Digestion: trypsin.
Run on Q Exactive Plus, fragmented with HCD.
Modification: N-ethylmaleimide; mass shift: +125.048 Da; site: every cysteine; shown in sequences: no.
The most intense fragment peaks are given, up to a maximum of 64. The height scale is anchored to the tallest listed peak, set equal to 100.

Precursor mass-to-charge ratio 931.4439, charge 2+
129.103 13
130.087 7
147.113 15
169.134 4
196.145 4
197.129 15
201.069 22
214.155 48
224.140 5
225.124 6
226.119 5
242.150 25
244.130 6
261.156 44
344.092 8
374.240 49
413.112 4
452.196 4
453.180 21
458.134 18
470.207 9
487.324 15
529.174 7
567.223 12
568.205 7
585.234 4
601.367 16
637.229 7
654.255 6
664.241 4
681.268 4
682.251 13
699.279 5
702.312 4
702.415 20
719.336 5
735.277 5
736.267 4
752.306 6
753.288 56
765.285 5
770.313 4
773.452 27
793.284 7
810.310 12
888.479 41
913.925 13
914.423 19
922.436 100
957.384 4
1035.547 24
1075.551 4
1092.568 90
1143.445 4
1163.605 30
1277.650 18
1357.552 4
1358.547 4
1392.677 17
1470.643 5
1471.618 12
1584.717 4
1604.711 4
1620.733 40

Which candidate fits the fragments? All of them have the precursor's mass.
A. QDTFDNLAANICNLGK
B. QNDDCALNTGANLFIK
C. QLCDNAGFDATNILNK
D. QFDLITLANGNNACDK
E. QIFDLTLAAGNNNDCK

C fits best. The b and y ion matches total 1 for A, 1 for B, 19 for C, 1 for D and 3 for E.

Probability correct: 99%
Fragment ions: 129.103 (y1-H2O) | 130.087 (y1-NH3) | 147.113 (y1) | 214.155 (a2) | 224.140 (b2-H2O) | 225.124 (b2-NH3) | 242.150 (b2) | 244.130 (y2-NH3) | 261.156 (y2) | 344.092 (internal CD) | 374.240 (y3) | 452.196 (b3-H2O) | 453.180 (b3-NH3) | 458.134 (internal CDN) | 470.207 (b3) | 487.324 (y4) | 529.174 (internal CDNA) | 567.223 (b4-H2O) | 568.205 (b4-NH3) | 585.234 (b4) | 601.367 (y5) | 681.268 (b5-H2O) | 682.251 (b5-NH3) | 699.279 (b5) | 702.415 (y6) | 752.306 (b6-H2O) | 753.288 (b6-NH3) | 770.313 (b6) | 773.452 (y7) | 810.310 (b7-NH3) | 888.479 (y8) | 922.436 (p-H2O²⁺) | 957.384 (b8-NH3) | 1035.547 (y9) | 1075.551 (y10-NH3) | 1092.568 (y10) | 1143.445 (b10-NH3) | 1163.605 (y11) | 1277.650 (y12) | 1357.552 (b12-H2O) | 1358.547 (b12-H2O M+1) | 1392.677 (y13) | 1470.643 (b13-H2O) | 1471.618 (b13-NH3) | 1620.733 (y14)